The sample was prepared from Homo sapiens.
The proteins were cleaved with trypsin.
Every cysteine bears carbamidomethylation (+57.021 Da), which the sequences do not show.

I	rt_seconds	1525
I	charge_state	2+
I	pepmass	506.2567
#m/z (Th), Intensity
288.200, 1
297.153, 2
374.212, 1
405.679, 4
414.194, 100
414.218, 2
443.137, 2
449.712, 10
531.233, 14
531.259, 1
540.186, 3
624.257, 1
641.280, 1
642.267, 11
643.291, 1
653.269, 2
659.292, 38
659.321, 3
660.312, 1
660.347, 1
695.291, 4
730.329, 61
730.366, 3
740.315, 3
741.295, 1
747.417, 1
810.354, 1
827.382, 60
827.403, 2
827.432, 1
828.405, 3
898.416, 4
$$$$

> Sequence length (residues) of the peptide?
Residue count: 8.

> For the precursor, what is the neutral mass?
1010.499 Da, found by subtracting 1.00728 from the m/z and multiplying the difference by 2.

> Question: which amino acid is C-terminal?
The residue is arginine (R).

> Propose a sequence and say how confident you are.
LAPAQY(ph)IR
Confidence: 0.99

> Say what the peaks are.
288.20 -> y2, 297.15 -> int(PAQ), 405.68 -> y6-NH3^2+, 414.19 -> y6^2+, 449.71 -> y7^2+, 531.23 -> y3, 540.19 -> int(PAQY(ph)), 641.28 -> y4-H2O, 642.27 -> y4-NH3, 653.27 -> int(PAQY(ph)I), 659.29 -> y4, 730.33 -> y5, 810.35 -> y6-NH3, 827.38 -> y6, 898.42 -> y7

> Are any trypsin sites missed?
No site was missed.

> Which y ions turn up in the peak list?
y2, y3, y4, y5, y6 and y7.

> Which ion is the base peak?
m/z 414.194 is identified as y6^2+, representing the last 6 residues (PAQYIR), charge 2+.